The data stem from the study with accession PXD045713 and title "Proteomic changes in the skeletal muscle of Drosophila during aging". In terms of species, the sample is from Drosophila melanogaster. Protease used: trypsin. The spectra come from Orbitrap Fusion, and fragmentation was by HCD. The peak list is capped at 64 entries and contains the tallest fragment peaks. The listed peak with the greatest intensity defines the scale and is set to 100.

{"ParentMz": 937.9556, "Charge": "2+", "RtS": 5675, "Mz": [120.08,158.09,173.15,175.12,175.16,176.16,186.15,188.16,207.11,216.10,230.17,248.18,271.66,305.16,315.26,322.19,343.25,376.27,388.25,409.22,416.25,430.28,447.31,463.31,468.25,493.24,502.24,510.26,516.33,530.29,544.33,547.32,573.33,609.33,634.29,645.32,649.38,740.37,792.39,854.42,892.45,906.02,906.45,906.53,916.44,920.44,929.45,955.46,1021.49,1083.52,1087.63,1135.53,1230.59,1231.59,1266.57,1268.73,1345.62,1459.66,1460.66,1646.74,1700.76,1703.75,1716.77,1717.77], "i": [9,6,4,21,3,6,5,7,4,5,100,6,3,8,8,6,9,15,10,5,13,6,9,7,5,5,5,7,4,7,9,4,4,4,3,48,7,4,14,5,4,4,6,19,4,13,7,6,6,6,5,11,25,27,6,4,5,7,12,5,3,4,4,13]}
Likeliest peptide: [TMT6plex]-WNDFQTNMVTSFR (0.99)
Modifications: a TMT 6/10/11-plex tag on the N-terminus | Elemental formula: C81[13C]4H124N21[15N]O24S | Share of listed intensity explained: 67% | Backbone bonds with an ion: 12 of 12 | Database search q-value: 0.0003 | Protein: Longitudinals lacking protein-like (lolal, Q7KRI2) | Position in protein: 12-24 | Measured neutral mass: 1873.897 Da
Fragment ions: 120.08 imm F; 158.09 y1-17; 175.12 y1; 216.10 int(TN); 230.17 cleaved tag; 305.16 y2-17; 322.19 y2; 388.25 a1; 409.22 y3; 416.25 b1; 493.24 y4-17; 510.26 y4; 530.29 b2; 609.33 y5; 645.32 b3; 740.37 y6; 792.39 b4; 854.42 y7; 892.45 a5; 920.44 b5; 929.45 precursor-17^2; 955.46 y8; 1021.49 b6; 1083.52 y9; 1135.53 b7; 1230.59 y10; 1231.59 y10 13C; 1266.57 b8; 1345.62 y11; 1459.66 y12; 1460.66 y12 13C